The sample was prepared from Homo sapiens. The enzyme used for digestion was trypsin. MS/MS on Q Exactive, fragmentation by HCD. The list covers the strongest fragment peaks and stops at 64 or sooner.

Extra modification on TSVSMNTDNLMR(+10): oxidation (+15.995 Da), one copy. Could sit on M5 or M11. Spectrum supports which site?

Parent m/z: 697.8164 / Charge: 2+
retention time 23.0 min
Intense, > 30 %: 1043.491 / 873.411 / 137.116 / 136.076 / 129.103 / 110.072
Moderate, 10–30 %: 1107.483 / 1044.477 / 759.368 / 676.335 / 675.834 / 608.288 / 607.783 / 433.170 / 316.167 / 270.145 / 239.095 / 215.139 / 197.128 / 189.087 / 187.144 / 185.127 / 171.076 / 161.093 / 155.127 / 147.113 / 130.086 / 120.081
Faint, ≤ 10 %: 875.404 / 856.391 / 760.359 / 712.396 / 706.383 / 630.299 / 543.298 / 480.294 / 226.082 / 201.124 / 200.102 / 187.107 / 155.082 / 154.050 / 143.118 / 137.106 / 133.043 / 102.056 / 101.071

With the modification on M5 there is a fit to y2+ at 316.167, y6+ at 759.368 and y7+ at 873.411; with it on M11 there is not. The modification sits at M5, so the peptide is TSVSM(ox)NTDNLMR(+10).

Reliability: 0.99
Ions assigned:
mz,ion
185.13,y1+
316.17,y2+
543.30,y4+
759.37,y6+
873.41,y7+
1107.48,y9+
189.09,b2+
856.39,y7-NH3+
171.08,b2-H2O+
270.15,b3-H2O+
161.09,a2+